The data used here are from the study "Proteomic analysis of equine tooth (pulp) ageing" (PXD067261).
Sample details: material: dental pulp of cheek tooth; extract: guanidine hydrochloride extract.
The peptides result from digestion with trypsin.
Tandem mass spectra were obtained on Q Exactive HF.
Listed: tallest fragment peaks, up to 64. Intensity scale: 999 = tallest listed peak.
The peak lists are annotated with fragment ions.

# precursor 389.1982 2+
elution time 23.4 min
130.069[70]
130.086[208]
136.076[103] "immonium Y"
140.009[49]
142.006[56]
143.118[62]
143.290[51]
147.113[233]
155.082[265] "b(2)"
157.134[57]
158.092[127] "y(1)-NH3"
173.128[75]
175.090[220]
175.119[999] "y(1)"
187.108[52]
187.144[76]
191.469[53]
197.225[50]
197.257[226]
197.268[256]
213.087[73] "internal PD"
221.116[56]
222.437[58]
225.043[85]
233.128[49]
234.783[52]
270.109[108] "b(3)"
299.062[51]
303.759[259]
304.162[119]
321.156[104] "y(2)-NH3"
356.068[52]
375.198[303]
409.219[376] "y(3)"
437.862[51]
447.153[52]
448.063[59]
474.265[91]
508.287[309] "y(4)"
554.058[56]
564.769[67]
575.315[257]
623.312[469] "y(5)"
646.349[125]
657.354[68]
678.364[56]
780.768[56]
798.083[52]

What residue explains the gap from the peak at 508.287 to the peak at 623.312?
It works out to 115.025, which fits aspartate (D) (residue mass 115.027).

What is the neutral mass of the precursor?
776.382 Da, obtained as 2 × (m/z − 1.00728).

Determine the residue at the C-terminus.
Arginine, symbol R.

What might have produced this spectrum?
GPDVAYR [high]